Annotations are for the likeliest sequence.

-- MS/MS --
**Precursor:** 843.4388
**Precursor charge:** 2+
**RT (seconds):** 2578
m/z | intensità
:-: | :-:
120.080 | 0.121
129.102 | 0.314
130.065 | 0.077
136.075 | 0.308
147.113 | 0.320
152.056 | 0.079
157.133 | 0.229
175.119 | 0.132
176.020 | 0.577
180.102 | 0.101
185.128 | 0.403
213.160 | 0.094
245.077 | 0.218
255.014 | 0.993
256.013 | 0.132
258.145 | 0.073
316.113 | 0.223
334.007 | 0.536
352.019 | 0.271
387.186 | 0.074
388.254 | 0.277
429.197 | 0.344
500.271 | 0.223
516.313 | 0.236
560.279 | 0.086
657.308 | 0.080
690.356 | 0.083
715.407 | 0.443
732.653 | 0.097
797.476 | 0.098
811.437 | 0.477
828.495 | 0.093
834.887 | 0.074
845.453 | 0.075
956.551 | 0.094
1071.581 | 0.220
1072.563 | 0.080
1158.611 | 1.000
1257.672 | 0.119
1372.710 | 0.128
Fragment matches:
147.113 → y1
388.254 → y3
516.313 → y4
715.407 → y6
828.495 → y7
956.551 → y8
1071.581 → y9
1158.611 → y10
1257.672 → y11
1372.710 → y12
185.128 → b2
429.197 → b4
129.102 → y1-H2O
258.145 → y2-NH3
157.133 → a2
245.077 → ED internal
316.113 → AED internal
Assignment: LAEDVSDQLAQQLQK
Confidence: confident, 99%
Error: -0.1 ppm; Explained intensity: 49%; Cleavages seen: 11 of 14; Protein: WD repeat- and FYVE domain-containing protein 4 (WDFY4, Q6ZS81); Neutral mass: 1684.863 Da; Stretches of unproven order: L1-A2, A10-Q11, L13-Q14

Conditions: Sampled organism(s): Homo sapiens. Recorded for this sample: strain: M9-ENL1; material: cell lysate; extract: neutravidin pull-down with biotinylated micheliolide probe. Protease used: trypsin. Acquisition details: instrument Q Exactive Plus, fragmentation HCD.